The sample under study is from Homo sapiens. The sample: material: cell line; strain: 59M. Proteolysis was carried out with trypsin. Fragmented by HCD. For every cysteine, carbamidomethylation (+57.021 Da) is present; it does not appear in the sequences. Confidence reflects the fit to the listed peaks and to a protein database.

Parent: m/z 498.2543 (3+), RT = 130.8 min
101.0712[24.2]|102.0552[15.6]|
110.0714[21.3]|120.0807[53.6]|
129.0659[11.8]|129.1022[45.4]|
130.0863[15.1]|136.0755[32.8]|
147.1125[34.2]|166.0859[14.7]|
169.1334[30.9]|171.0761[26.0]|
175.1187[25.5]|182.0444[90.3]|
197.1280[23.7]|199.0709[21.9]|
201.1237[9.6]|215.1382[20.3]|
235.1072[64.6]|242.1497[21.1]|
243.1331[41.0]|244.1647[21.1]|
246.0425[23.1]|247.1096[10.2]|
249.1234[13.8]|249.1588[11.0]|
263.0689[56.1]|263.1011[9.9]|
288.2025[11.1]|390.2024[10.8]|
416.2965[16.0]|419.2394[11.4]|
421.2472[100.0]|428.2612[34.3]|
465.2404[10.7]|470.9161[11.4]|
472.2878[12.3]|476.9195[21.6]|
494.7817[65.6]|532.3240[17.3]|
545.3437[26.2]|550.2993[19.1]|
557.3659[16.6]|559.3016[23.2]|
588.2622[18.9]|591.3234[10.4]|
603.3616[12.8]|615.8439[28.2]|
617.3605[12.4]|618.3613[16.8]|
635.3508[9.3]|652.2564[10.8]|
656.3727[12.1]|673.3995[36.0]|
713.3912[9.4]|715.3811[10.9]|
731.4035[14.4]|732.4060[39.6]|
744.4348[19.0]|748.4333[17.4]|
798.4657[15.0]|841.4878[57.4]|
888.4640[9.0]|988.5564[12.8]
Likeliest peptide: DM[+15.9949]LEFPAQELRK - almost certain
PTMs: oxidation on M2
Precursor error: +1.3 ppm
From protein: Transcription elongation factor SPT5 (SUPT5H, O00267)
Residues: 459-470
Observed mass: 1491.741 Da
Residues whose order the peaks leave open: D1-M2, L10-R11
Labelled peaks: Q immonium (101.0712) | E immonium (102.0552) | F immonium (120.0807) | y1-H2O (129.1022) | y1-NH3 (130.0863) | y1 (147.1125) | b2-CH4SO (199.0709) | b2 (263.0689) | LEF internal (390.2024) | y3 (416.2965) | y7^2 (421.2472) | parent-CH4SO^3 (476.9195) | y8^2 (494.7817) | y4 (545.3437) | y9-H2O^2 (550.2993) | y9^2 (559.3016) | b5-CH4SO (588.2622) | y10^2 (615.8439) | y5-NH3 (656.3727) | y5 (673.3995) | y6 (744.4348) | y7 (841.4878) | y8 (988.5564)